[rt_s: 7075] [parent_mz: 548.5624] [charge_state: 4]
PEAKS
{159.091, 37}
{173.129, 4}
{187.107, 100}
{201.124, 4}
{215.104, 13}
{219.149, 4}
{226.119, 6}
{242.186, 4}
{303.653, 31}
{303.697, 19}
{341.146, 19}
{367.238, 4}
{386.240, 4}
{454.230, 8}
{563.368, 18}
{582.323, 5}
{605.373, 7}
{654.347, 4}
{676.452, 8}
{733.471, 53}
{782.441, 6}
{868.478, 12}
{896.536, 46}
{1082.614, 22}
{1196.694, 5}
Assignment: DVIKPQDLSLWYGLFLRK
Assignment confidence: high
Competing matches: none found
Elemental formula: C105H163N25O26; Calculated mass: 2190.2201 Da; Bond coverage: 7 of 17; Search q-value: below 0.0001; Precursor neutral mass: 2190.220 Da; Order not fixed by the main ion series: D1-V2, I3-K4, P5-L10, F15-K18
Annotation:
immonium W: 159.091
int(LS-28): 173.129
a2: 187.107
int(LS): 201.124
b2: 215.104
int(PQ): 226.119
int(IK): 242.186
int(PQD): 341.146
y6^2+: 367.238
int(PQDL): 454.230
y4: 563.368
int(PQDLSL): 654.347
y5: 676.452
y6: 733.471
y14^2+: 868.478
y7: 896.536
y8: 1082.614

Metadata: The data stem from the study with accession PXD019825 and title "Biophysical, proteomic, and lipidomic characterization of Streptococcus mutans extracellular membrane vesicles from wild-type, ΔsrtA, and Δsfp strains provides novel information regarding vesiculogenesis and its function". The sample is from Streptococcus mutans serotype C. Cleaved with trypsin. The data come from Q Exactive HF.